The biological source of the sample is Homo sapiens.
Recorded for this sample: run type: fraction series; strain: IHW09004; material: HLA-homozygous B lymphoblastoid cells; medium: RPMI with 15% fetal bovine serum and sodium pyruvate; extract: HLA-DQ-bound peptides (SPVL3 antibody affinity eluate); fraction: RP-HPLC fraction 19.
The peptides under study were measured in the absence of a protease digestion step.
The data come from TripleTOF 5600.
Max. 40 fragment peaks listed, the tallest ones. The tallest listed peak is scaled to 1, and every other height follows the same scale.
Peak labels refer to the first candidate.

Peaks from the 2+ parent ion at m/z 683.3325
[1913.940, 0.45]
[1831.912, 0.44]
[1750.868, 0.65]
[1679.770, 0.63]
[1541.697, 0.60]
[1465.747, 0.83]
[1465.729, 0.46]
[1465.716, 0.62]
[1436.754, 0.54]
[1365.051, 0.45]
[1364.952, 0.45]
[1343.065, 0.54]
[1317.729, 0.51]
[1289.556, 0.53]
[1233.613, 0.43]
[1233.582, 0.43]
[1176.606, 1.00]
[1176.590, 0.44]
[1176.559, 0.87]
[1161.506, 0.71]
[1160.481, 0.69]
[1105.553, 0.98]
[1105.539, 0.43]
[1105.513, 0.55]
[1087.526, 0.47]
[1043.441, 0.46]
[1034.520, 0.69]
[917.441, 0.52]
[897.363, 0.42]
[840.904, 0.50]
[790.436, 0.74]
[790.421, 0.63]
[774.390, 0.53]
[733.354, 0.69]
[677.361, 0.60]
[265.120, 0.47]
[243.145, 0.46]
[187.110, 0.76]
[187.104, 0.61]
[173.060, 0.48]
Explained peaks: 243.15 b2+; 677.36 b6+; 1034.52 b9+; 1105.51 y11-H2O+; 1105.55 b10+; 1176.59 b11+; 1233.61 b12+
Best hit: KNSIAYLDEAAGN (confidence 99%)
Molecular formula: C58H92N16O22; Calculated mass: 1364.6572 Da; Error: -4.9 ppm; Explained intensity: 18%; Bond coverage: 6 of 12; Source protein: Collagen alpha-1(II) chain (COL2A1, P02458); Protein positions: 1394-1406; Order taken from the database: K1-N2, S3-Y6, L7-E9